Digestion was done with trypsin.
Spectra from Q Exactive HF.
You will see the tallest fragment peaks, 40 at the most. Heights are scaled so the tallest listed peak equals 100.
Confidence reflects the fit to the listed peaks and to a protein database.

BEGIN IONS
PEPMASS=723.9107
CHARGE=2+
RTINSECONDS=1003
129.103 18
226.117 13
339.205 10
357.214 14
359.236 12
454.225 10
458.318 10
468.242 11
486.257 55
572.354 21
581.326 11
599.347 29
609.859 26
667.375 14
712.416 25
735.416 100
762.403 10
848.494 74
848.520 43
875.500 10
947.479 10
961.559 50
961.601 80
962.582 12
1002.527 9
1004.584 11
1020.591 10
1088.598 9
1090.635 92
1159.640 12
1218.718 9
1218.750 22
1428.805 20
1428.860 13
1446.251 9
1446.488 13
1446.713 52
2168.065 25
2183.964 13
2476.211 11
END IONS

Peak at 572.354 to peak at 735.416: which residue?
Gap: 163.062 | Match: tyrosine (Y) | Residue mass: 163.063

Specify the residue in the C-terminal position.
Arginine, symbol R.

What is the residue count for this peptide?
Number of residues: 12.

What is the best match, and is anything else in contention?
LDKELLYNVALR - 90%

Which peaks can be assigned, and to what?
b3-H2O = 339.205; b3 = 357.214; y3 = 359.236; y4 = 458.318; b4-H2O = 468.242; b4 = 486.257; y5 = 572.354; b5-H2O = 581.326; b5 = 599.347; y10^2+ = 609.859; y11^2+ = 667.375; b6 = 712.416; y6 = 735.416; y7 = 848.494; b7 = 875.500; y8 = 961.601; b9 = 1088.598; y9 = 1090.635; b10 = 1159.640; y10 = 1218.718

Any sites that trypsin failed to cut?
The sequence shows 1: after K3.